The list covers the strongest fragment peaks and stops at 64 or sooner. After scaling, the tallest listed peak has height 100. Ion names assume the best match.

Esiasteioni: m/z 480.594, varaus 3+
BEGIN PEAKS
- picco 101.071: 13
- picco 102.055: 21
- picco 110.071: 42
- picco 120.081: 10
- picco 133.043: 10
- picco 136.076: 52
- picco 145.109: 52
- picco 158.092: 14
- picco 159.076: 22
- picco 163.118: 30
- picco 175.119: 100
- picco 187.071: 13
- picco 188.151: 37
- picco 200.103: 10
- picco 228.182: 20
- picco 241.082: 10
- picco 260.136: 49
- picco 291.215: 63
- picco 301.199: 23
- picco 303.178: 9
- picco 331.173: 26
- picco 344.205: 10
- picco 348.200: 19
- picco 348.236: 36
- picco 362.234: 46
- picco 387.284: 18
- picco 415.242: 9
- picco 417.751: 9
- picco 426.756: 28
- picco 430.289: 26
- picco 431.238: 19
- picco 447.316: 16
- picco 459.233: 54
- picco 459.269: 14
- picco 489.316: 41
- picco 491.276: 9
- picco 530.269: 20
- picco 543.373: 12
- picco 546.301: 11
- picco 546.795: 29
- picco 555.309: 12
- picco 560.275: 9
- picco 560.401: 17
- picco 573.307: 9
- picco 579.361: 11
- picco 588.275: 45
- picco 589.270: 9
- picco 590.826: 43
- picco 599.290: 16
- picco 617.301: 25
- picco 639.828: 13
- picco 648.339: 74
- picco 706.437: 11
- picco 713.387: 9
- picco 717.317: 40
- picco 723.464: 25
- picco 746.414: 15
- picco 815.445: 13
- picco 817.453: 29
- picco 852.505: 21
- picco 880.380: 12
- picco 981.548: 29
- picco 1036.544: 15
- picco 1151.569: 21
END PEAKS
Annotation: 175.119 y1; 459.233 b3; 136.076 immonium Y; 145.109 intact tag; 260.136 b1; 362.234 y4 2+; 588.275 b4; 590.826 y8 2+; 717.317 b5; 981.548 y6; 546.795 y7-NH3 2+; 426.756 y5 2+; 331.173 b2; 430.289 y2-NH3; 723.464 y4; 102.055 immonium E; 852.505 y5; 431.238 a3; 560.401 y3; 447.316 y2; 158.092 y1-NH3; 101.071 immonium Q; 543.373 y3-NH3; 880.380 b6; 555.309 y7 2+; 546.301 y7-H2O 2+; 706.437 y4-NH3; 200.103 int(AQ); 491.276 y6 2+; 417.751 y5-H2O 2+; 303.178 a2
Likeliest peptide: [iTRAQ4plex]-DAQEEYIK[iTRAQ4plex]R (99%)
Formula: C57[13C]6H102N16[15N]2O20
Monoisotopic mass: 1438.7660 Da
Intensity explained: 55%
Cleavages seen: 8 of 8
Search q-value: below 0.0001
Neutral mass: 1438.760 Da

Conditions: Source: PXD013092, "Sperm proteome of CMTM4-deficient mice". This sample is of Mus musculus origin. enzyme=trypsin. Spectrometer: Q Exactive.